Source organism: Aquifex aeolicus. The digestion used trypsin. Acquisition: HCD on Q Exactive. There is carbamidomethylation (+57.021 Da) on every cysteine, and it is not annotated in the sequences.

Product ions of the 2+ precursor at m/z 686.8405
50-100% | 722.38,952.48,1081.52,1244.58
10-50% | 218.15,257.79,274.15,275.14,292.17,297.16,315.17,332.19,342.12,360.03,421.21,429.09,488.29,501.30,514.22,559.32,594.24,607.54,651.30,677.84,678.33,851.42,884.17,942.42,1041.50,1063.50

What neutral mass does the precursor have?
1371.666 Da, obtained as 2 × (m/z − 1.00728).

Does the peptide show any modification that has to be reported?
No, nothing to report.

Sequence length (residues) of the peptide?
A total of 12 residues.

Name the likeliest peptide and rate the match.
KYETEYAGVNAK 99%

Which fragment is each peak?
y11 at 1244.58, y10 at 1081.52, y9 at 952.48, y7 at 722.38, y3 at 332.19, y2 at 218.15, y6 at 559.32, b2 at 292.17, b9 at 1041.50, precursor-H2O^2 at 677.84, precursor-NH3^2 at 678.33, y5 at 488.29, y10-H2O at 1063.50, y3-NH3 at 315.17, b5 at 651.30, y8 at 851.42, b8 at 942.42, b2-H2O at 274.15, b3 at 421.21, b2-NH3 at 275.14

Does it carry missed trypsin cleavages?
1 missed, following K1.

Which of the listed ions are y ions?
y2, y3, y5, y6, y7, y8, y9, y10 and y11.

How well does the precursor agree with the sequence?
Calculated m/z 686.8408 implies an error of -0.4 ppm.